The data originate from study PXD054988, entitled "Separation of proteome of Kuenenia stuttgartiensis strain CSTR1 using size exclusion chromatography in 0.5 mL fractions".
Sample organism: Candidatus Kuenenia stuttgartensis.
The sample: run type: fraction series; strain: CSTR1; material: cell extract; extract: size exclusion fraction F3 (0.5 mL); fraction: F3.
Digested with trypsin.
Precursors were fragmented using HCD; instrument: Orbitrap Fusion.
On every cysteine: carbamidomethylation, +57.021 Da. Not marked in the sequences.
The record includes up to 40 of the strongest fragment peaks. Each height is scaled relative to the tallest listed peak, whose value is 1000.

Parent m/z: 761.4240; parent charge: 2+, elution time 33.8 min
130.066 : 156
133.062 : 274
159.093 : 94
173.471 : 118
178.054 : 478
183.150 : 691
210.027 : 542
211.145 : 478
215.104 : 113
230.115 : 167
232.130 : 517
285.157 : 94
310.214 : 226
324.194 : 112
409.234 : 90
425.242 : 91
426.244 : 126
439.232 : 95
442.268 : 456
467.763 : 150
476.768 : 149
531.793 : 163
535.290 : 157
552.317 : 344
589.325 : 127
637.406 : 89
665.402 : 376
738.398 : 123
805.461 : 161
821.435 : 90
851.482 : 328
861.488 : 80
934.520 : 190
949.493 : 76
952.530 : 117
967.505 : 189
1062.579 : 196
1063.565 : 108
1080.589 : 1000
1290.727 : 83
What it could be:
1) IPGVANIWTQPIVN | 0.98
Elemental formula: C71H112N18O19; Calculated mass: 1520.8351 Da; Precursor mass error: -1.1 ppm; Share of listed intensity explained: 68%; Backbone bonds with an ion: 8 of 13; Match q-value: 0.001; Protein's organism: Kuenenia stuttgartiensis; Observed mass: 1520.833 Da; Residues the ladder does not order: I1-P2, G3-N6, P11-I12
Marked peaks: y1 (133.062); y2 (232.130); y4 (442.268); b2 (211.145); b6 (552.317); b7 (665.402); b8 (851.482); b9 (952.530); b10 (1080.589); b12 (1290.727); y2-17 (215.104); y4-17 (425.242); b6-17 (535.290); b9-18 (934.520); b10-18 (1062.579); b10-17 (1063.565); a2 (183.150); a7 (637.406); TQ internal (230.115); VAN internal (285.157); PIV internal (310.214); PGVAN internal (439.232); Imm-W (159.093)